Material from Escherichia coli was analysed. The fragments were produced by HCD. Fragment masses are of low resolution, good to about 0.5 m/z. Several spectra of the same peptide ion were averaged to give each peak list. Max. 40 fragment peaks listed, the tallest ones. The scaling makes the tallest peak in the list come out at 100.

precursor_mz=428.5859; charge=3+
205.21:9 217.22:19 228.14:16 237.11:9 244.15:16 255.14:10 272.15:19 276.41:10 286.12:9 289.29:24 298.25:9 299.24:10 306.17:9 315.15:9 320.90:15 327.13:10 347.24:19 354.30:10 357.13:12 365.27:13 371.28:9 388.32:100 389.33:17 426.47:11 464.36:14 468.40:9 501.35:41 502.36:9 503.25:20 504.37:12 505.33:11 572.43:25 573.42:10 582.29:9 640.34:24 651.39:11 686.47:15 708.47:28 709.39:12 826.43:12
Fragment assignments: 289.29 -> y2, 388.32 -> y3, 501.35 -> y4, 572.43 -> y5, 686.47 -> y6, 371.28 -> y3-NH3, 389.33 -> y3 M+1, 502.36 -> y4 M+1, 573.42 -> y5 M+1
Best candidate: LKNELNALVNR
Confidence: very high, 99%
PTMs: none
Chemical formula: C55H98N18O17
Backbone bonds with an ion: 5 of 10
Protein: Ras-like GTPase YcjX (ycjX, P76046)
Protein positions: 4-14
Species: Escherichia coli
Stretches of unproven order: L1-L5, N10-R11